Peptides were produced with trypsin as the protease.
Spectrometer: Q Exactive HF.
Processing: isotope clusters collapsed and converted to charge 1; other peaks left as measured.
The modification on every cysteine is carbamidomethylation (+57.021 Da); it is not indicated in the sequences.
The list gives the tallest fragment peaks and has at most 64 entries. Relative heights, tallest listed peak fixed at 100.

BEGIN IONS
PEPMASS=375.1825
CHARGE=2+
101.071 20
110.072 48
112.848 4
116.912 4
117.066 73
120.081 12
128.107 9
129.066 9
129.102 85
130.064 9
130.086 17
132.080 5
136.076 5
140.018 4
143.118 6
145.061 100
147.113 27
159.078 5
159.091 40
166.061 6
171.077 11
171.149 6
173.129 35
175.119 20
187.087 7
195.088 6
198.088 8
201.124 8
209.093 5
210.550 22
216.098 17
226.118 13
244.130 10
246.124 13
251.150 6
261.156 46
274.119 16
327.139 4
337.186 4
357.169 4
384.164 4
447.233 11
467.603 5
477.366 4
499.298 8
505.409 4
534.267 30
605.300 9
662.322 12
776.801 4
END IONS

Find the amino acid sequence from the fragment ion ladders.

Precursor m/z 375.1825, charge 2+, neutral mass 748.350 Da.

y-ion series, C-terminus onward, starting at 19.018 (water plus a proton):
y1 147.113: +128.095 = K
y2 261.156: +114.043 = N
y3 447.233: +186.077 = W
y4 534.267: +87.034 = S
y5 605.300: +71.033 = A
y6 662.322: +57.022 = G
Last y ion to MH+: 87.04 = S

Stepping through the b ions from the N-terminus, beginning from a proton (1.007):
b2 145.061: +144.054 = a gap that could be G + S
b3 216.098: +71.037 = A

SGASWNK is the matched peptide, and its calculated mass is 748.350 Da.

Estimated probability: 0.99
Assigned peaks: 147.113 is y1; 261.156 is y2; 447.233 is y3; 534.267 is y4; 605.300 is y5; 662.322 is y6; 145.061 is b2; 216.098 is b3; 129.102 is y1-H2O; 130.086 is y1-NH3; 244.130 is y2-NH3; 198.088 is b3-H2O; 117.066 is a2; 101.071 is int GA-CO; 129.066 is int GA; 159.078 is int AS; 246.124 is int SW-CO; 274.119 is int SW; 159.091 is imm W